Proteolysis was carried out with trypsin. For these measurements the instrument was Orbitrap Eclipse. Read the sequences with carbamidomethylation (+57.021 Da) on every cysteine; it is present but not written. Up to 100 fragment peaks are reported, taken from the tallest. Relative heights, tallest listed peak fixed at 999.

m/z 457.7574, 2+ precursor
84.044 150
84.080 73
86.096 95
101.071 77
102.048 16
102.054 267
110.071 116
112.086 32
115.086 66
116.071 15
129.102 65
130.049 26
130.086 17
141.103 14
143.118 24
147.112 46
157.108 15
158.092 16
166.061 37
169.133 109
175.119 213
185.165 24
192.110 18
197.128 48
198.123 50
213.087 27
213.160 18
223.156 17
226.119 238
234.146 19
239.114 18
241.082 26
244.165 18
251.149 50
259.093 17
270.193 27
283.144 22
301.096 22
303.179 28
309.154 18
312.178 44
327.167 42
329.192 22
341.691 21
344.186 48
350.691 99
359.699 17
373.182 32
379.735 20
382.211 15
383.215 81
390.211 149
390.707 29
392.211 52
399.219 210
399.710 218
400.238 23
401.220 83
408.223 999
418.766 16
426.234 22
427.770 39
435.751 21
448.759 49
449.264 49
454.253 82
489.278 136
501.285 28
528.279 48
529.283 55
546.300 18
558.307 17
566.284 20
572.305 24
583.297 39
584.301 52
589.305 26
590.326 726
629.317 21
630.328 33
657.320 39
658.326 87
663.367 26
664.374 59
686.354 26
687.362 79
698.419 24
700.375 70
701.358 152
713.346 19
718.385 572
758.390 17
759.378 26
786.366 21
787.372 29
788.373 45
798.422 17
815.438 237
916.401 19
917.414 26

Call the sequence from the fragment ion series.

A precursor at m/z 457.7574 with charge 2+ means a neutral mass of 913.500 Da.

Stepping through the y ions from the C-terminus, beginning from water plus a proton (19.018):
y1 175.119: +156.101 = R
y2 303.179: +128.060 = Q
y3 390.211: +87.032 = S
y4 489.278: +99.067 = V
y5 590.326: +101.048 = T
y6 718.385: +128.059 = Q
y7 815.438: +97.053 = P
Delta mass, final y ion to intact peptide (MH+): 99.07 = V

b series (read from the N-terminus; start 1.007, a proton):
b2 197.128: +196.121 = a mass that would fit P + V
b4 426.234: +229.106 = a mass that would fit Q + T

The matched peptide is VPQTVSQR, calculated mass 913.498 Da.

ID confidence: high, 99%
Annotated peaks: y7 2+ 408.22, y5 590.33, y6 718.39, int PQ 226.12, y7 815.44, y7-NH3 2+ 399.71, y1 175.12, y7-H2O 2+ 399.22, y6-NH3 701.36, imm Q-NH3 84.04, y3 390.21, y4 489.28, a2 169.13, y6-H2O 2+ 350.69, imm Q 101.07, y6-H2O 700.38, int PQ-CO 198.12, b2 197.13, int PQT 327.17, imm R-NH3 112.09, y3-NH3 373.18, y2 303.18, b4 426.23, int PQT-H2O 309.15, y6 2+ 359.70, y1-NH3 158.09, y1-H2O 157.11
Another precursor seems to contribute: RLEEEEEAAHR, 3+, precursor 456.89. Ions: b2 270.19, y2 312.18, y3 383.22, y4 454.25, b4 528.28, y5 583.30, b5 657.32, b6 786.37